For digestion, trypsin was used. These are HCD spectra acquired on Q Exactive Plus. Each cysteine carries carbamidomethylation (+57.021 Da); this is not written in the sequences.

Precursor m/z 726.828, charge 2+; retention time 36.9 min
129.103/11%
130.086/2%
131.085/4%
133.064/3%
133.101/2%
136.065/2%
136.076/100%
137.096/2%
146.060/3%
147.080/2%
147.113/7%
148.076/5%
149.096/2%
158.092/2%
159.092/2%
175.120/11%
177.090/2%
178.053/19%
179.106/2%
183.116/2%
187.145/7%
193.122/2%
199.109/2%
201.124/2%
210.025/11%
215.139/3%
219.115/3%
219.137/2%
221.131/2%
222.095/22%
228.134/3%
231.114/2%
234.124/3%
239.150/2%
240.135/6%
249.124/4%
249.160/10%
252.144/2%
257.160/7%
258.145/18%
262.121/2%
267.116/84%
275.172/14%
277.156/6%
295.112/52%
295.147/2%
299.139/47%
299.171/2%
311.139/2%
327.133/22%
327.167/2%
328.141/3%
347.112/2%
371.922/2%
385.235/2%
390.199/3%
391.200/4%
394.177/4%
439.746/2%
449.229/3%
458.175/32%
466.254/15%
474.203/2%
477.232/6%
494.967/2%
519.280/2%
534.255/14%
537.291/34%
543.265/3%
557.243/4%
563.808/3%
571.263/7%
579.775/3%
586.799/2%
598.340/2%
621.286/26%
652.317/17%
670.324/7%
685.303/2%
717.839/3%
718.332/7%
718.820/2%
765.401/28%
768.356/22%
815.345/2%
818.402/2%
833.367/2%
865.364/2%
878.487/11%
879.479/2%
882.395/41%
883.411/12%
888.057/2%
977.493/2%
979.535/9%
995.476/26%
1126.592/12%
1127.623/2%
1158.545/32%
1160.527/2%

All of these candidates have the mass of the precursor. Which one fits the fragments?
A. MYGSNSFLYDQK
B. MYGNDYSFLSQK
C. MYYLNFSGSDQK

The answer is C. In terms of matched b and y ions, the counts are 6 for A, 5 for B and 15 for C.

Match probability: 99%
Annotated peaks: 129.10 (y1-H2O); 130.09 (y1-NH3); 136.08 (imm Y); 147.11 (y1); 228.13 (internal LN); 234.12 (internal NF-CO); 249.16 (internal YL-CO); 257.16 (y2-H2O); 258.15 (y2-NH3); 262.12 (internal NF); 267.12 (a2); 275.17 (y2); 277.16 (internal YL); 295.11 (b2); 390.20 (y3); 391.20 (internal YLN); 458.18 (b3); 477.23 (y4); 534.26 (y5); 543.27 (a4); 571.26 (b4); 579.78 (y10^2+); 621.29 (y6); 685.30 (b5); 768.36 (y7); 815.35 (b6-NH3); 865.36 (y8-NH3); 882.40 (y8); 995.48 (y9); 1158.55 (y10)
Looks chimeric with: YYFTIIDAPGHR, 2+, precursor 726.87. Ions: 175.12 (y1); 327.13 (b2); 466.25 (y4); 474.20 (b3); 537.29 (y5); 652.32 (y6); 765.40 (y7); 878.49 (y8); 979.54 (y9)